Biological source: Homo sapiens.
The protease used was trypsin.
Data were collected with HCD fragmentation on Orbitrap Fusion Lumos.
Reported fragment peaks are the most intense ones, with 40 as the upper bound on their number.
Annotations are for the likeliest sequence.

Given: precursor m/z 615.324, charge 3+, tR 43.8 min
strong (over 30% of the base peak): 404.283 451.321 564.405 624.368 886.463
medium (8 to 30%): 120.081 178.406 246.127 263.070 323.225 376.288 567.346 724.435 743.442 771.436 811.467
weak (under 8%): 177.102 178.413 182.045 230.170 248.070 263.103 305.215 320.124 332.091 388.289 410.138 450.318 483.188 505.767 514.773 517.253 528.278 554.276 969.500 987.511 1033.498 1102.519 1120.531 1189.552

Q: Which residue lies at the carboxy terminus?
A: Lysine, symbol K.

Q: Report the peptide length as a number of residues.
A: Residues: 10.

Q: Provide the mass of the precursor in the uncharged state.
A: 1842.950 Da, the result of (m/z minus 1.00728) times 3.

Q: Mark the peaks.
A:
- F immonium, 120.081
- internal-SC[+57.0215], 248.070
- internal-DM[+15.9949], 263.070
- internal-FD, 263.103
- tag ion, 305.215
- internal-GFD, 320.124
- a1, 376.288
- b1, 404.283
- internal-FDM[+15.9949], 410.138
- y1, 451.321
- internal-YGFD, 483.188
- y2, 564.405
- b2, 567.346
- b3, 624.368
- y3, 724.435
- a4, 743.442
- b4, 771.436
- y4, 811.467
- b5, 886.463
- b6-CH4SO, 969.500
- b6, 1033.498
- b7-H2O, 1102.519
- b7, 1120.531

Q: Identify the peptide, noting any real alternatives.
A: [+304.2071]-VYGFDM[+15.9949]SC[+57.0215]IK[+304.2071]
Assignment confidence: 99%
Lower-ranked matches: none close